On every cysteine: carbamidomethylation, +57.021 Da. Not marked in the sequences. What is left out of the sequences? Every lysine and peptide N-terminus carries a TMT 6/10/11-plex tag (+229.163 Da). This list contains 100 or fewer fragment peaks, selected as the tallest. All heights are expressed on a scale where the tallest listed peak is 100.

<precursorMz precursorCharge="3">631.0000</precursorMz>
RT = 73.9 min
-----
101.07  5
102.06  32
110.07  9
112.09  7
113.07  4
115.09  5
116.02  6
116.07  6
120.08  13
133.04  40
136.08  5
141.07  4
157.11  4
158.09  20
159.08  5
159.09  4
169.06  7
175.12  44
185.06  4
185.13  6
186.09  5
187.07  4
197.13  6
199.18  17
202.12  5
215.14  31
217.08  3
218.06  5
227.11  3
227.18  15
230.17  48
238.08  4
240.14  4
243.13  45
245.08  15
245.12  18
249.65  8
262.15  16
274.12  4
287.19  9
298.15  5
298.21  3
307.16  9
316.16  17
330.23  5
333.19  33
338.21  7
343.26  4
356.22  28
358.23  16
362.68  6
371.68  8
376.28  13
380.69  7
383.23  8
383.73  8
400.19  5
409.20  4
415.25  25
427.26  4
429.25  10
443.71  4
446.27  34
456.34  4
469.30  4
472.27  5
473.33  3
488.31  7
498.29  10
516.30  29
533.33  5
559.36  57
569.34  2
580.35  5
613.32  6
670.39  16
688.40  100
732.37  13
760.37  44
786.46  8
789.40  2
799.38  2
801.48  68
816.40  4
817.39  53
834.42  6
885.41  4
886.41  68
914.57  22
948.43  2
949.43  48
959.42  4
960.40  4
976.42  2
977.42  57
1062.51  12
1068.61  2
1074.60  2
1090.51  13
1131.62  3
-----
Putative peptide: GAGTDEGCLIEILASR [confident]
Modifications: only the fixed ones
Elemental formula: C76[13C]4H136N21[15N]O28S
Mass error: +3.3 ppm
Explained intensity: 79%
Bond coverage: 14 of 15
Source protein: Annexin A4 (Anxa4, P97429)
Location: 101-116
Organism: Mus musculus
Residues the ladder does not order: D5-E6
Interpreted peaks: {"y6+": 688.40, "y7+": 801.48, "b8+": 977.42, "y5+": 559.36, "b7+": 817.39, "a8+": 949.43, "tag ion": 230.17, "IE internal": 243.13, "y1+": 175.12, "b6+": 760.37, "immonium C(cam)": 133.04, "y4+": 446.27, "y3+": 333.19, "immonium E": 102.06, "IE-CO internal": 215.14, "b4+": 516.30, "LIE internal": 356.22, "b3+": 415.25, "y8+": 914.57, "y1-NH3+": 158.09, "y2-NH3+": 245.12, "y3-NH3+": 316.16, "LI-CO internal": 199.18, "y2+": 262.15, "b2+": 358.23, "y6-H2O+": 670.39, "DE internal": 245.08, "LI internal": 227.18, "b9+": 1090.51, "a6+": 732.37, "a9+": 1062.51, "y4-NH3+": 429.25, "b4-H2O+": 498.29, "b1+": 287.19, "immonium R-NH3": 112.09, "EG-H2O internal": 169.06, "a4+": 488.31, "LIE-H2O internal": 338.21, "b5-H2O+": 613.32, "LA internal": 185.13, "a2+": 330.23, "GT internal": 159.08, "GC internal": 218.06, "EILA internal": 427.26, "EG internal": 187.07, "LIEI internal": 469.30, "CL internal": 274.12, "y1-H2O+": 157.11, "GT-H2O internal": 141.07, "b8-H2O+": 959.42, "y10+": 1131.62, "ILA internal": 298.21, "TD internal": 217.08, "b7-H2O+": 799.38, "y9+": 1074.60, "a7+": 789.40}

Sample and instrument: Sample from Mus musculus. Recorded for this sample: material: skeletal muscle. Digestion of the proteins employed trypsin. The measurements were made on Q Exactive HF.